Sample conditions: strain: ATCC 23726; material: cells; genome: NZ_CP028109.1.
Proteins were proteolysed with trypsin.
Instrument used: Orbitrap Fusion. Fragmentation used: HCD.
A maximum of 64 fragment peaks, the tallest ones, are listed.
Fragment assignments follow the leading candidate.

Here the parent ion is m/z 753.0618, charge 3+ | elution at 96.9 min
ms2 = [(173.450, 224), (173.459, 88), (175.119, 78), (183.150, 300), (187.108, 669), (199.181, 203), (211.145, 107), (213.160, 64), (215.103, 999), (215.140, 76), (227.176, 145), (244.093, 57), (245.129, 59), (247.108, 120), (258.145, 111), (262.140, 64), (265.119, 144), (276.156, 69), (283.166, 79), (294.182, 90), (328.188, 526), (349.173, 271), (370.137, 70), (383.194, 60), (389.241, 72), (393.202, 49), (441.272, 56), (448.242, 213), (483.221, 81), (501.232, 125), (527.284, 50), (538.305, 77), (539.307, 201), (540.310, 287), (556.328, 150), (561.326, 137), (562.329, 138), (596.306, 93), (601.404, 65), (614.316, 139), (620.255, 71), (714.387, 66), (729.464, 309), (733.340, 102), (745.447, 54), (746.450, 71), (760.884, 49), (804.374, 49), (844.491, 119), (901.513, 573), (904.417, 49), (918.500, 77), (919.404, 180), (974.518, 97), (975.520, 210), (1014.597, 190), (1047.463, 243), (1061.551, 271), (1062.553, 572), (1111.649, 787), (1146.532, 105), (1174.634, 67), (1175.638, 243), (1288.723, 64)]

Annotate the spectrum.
[(175.119, "y1 +R"), (601.404, "y5"), (729.464, "y6 +Q"), (844.491, "y7 +N[+0.9840]"), (901.513, "y8 +G"), (1014.597, "y9 +L"), (1111.649, "y10 +P"), (556.328, "y10(2+)"), (620.255, "b5"), (733.340, "b6 +L"), (804.374, "b7 +A"), (919.404, "b8 +D"), (1047.463, "b10 +AG"), (1146.532, "b11 +V"), (244.093, "internal DAG"), (383.194, "internal PLGN[+0.9840]")]

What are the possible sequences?
- KAC[+57.0215]EMLADAGVPLGN[+0.9840]QTVLLR (confident, 99%)

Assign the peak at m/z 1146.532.
The ion at m/z 1146.532 is b11, corresponding to the first 11 residues (KACEMLADAGV), charge 1+.

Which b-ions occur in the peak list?
b5, b6, b7, b8, b10 and b11.